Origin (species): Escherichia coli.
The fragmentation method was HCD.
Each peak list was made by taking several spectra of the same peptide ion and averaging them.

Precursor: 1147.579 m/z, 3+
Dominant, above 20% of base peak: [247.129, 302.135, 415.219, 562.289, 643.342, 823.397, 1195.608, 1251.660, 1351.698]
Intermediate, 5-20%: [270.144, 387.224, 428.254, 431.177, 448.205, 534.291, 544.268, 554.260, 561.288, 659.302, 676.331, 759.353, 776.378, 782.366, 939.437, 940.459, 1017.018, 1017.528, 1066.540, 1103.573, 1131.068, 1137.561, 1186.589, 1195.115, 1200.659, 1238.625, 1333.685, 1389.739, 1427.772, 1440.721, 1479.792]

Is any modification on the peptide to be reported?
Yes. To be listed: deamidation on N8.

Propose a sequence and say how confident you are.
1. SDVLFNFN[+0.9840]KATLKPEGQAALDQLYSQLSNLD 95%

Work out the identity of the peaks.
y2 (247.129), b3 (302.135), a4 (387.224), b4 (415.219), int. LSNL (428.254), y4-NH3 (431.177), y4 (448.205), a5 (534.291), b5-H2O (544.268), int. PEGQAA (554.260), y5 (561.288), b5 (562.289), b6-NH3 (659.302), b6 (676.331), y7-NH3 (759.353), y7 (776.378), b7 (823.397), y8 (939.437), b19²⁺ (1017.018), b19²⁺ 13C (1017.528), b9 (1066.540), b21²⁺ (1131.068), b10 (1137.561), b22-NH3²⁺ (1186.589), b22²⁺ (1195.115), b22²⁺ 13C (1195.608), b11 (1238.625), b23²⁺ (1251.660), b12-H2O (1333.685), b12 (1351.698), b26²⁺ (1440.721), b13 (1479.792)

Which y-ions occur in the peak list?
y2, y4, y5, y7 and y8.